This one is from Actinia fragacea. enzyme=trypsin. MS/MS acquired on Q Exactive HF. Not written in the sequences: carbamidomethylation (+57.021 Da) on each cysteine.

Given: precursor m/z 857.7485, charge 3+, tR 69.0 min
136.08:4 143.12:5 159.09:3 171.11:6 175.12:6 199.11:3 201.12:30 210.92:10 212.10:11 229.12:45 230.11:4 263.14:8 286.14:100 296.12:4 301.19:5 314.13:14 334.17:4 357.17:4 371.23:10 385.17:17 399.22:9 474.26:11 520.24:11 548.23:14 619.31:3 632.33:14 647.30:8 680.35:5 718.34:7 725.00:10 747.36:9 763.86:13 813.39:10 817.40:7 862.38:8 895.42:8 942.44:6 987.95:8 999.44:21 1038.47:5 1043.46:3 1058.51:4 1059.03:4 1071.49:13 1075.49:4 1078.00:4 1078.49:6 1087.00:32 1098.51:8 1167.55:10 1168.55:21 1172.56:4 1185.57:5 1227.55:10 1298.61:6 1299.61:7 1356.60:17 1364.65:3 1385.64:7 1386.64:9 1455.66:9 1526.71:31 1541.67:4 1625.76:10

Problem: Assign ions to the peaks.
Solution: 175.12 is y_1, 474.26 is y_4, 632.33 is y_6, 747.36 is y_7, 862.38 is y_8, 999.44 is y_9, 1098.51 is y_10, 1227.55 is y_11, 1356.60 is y_12, 1455.66 is y_13, 1526.71 is y_14, 763.86 is y_14^2+, 1625.76 is y_15, 813.39 is y_15^2+, 987.95 is y_18^2+, 1038.47 is y_19^2+, 1087.00 is y_20^2+, 229.12 is b_2, 286.14 is b_3, 399.22 is b_4, 1078.00 is y_20-H2O^2+, 1078.49 is y_20-NH3^2+, 201.12 is a_2, 371.23 is a_4, 143.12 is internal-LG-CO, 171.11 is internal-LG, 199.11 is internal-PT, 263.14 is internal-YV, 296.12 is internal-PTD-H2O, 314.13 is internal-PTD, 334.17 is internal-AYV, 357.17 is internal-GTPT, 385.17 is internal-PTDA, 548.23 is internal-PTDAY, 647.30 is internal-PTDAYV, 136.08 is Imm-Y

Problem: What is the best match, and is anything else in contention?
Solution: DLGLPTDAYVAVEEVHDDGTPTTR
Confidence: near certain
Close rivals: n/a